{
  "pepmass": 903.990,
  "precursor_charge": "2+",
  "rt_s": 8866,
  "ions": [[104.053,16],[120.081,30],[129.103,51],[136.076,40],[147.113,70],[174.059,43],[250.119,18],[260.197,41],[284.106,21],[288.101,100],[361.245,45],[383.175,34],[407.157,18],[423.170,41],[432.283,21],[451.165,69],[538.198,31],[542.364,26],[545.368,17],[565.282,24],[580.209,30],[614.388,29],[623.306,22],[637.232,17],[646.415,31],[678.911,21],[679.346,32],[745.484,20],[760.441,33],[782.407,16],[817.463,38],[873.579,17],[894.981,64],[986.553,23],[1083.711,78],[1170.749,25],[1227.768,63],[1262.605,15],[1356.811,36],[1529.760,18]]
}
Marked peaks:
* 104.053 = M immonium
* 129.103 = y1-H2O+
* 136.076 = Y immonium
* 147.113 = y1+
* 174.059 = b1+
* 260.197 = y2+
* 288.101 = b2+
* 361.245 = y3+
* 407.157 = int NYE
* 423.170 = a3+
* 432.283 = y4+
* 451.165 = b3+
* 542.364 = y10++
* 545.368 = y5+
* 580.209 = b4+
* 614.388 = y12++
* 637.232 = b5+
* 646.415 = y6+
* 678.911 = y13++
* 679.346 = b12-H2O++
* 745.484 = y7+
* 760.441 = y14++
* 817.463 = y15++
* 873.579 = y8+
* 894.981 = precursor-H2O++
* 1083.711 = y10+
* 1170.749 = y11+
* 1227.768 = y12+
* 1262.605 = b11+
* 1356.811 = y13+
* 1529.760 = b14-H2O+
Sequence: (+42.01)-MNYEGSPIKVTLATLK
Chance of being right: 99%
Modified residues: acetylation on the N-terminus; Calculated monoisotopic mass: 1805.9597 Da; Protein's organism: Homo sapiens; Observed mass: 1805.965 Da

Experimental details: The sample analysed here came from Homo sapiens. Sample conditions: strain: K562; material: cytoplasmic fraction; extract: total protein; method: nanoLC-MS/MS Q Exactive Plus, data-dependent. Method used for fragmentation: HCD.